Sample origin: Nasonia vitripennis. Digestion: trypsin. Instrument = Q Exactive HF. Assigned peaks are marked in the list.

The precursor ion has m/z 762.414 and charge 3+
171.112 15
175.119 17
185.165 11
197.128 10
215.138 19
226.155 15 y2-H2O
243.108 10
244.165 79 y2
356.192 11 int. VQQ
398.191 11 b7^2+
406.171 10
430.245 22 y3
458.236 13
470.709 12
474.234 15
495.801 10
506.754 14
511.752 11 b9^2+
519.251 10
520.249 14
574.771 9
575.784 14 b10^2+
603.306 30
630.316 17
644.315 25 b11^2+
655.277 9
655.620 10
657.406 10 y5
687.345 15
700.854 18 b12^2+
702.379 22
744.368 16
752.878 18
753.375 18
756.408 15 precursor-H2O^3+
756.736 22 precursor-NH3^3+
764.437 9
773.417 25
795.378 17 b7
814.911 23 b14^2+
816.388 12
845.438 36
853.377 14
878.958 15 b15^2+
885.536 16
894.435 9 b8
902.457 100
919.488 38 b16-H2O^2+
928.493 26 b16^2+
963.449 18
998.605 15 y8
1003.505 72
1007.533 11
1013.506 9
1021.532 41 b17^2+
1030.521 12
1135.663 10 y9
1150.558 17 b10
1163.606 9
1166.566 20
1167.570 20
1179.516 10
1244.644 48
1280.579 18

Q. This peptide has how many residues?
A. 19 residues in total.

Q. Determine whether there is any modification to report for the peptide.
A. No.

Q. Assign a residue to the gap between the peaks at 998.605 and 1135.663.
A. A difference of 137.058 is observed; it matches histidine (H), residue mass 137.059.

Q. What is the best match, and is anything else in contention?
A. IRDSHGEVQQHLLDKVWPK
Certainty: 90%